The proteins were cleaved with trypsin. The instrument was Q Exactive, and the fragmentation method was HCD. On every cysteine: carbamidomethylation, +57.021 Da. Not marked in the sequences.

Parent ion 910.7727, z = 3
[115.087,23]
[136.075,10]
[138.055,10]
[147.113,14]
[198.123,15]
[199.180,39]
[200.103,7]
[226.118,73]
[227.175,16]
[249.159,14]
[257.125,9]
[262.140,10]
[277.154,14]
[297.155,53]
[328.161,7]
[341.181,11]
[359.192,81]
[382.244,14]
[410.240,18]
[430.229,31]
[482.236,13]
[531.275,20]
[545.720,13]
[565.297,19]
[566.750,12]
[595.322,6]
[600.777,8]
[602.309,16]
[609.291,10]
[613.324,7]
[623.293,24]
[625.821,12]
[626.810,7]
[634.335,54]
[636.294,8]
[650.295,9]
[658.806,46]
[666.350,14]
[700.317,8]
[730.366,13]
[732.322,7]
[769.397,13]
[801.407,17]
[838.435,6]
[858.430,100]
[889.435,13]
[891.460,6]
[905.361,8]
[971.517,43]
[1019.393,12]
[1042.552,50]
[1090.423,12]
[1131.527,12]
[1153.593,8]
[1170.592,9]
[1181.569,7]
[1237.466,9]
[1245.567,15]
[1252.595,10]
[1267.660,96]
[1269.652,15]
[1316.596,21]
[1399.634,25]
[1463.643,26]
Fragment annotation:
mz,ion
147.113,y1
198.123,internal-PQ-CO
199.180,a2
200.103,internal-QA
226.118,internal-PQ
227.175,b2
257.125,internal-ANA
262.140,y2
297.155,internal-PQA
328.161,internal-GAQA
341.181,y3-H2O
359.192,y3
410.240,internal-PQAI
430.229,y4
531.275,y5
602.309,y6
623.293,b12 2+
625.821,y13-NH3 2+
634.335,y13 2+
650.295,b13-NH3 2+
658.806,b13 2+
730.366,y7
732.322,b14 2+
769.397,b7
801.407,y8
858.430,y9
889.435,parent-CH4SO 3+
971.517,y10
1042.552,y11
1131.527,b11
1153.593,y12-NH3
1181.569,b12-CH4SO
1245.567,b12
1267.660,y13
1316.596,b13
1399.634,b14-CH4SO
1463.643,b14
Assignment: LLGSFNHGSM(ox)ANAM(ox)PQAIGAQATAPDK
Reliability: 99%
Runners-up: none found
Formula: C115H184N34O39S2; Monoisotopic mass: 2729.2901 Da; Precursor mass error: +2.2 ppm; Bonds covered: 17 of 26; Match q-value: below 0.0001; Precursor neutral mass: 2729.296 Da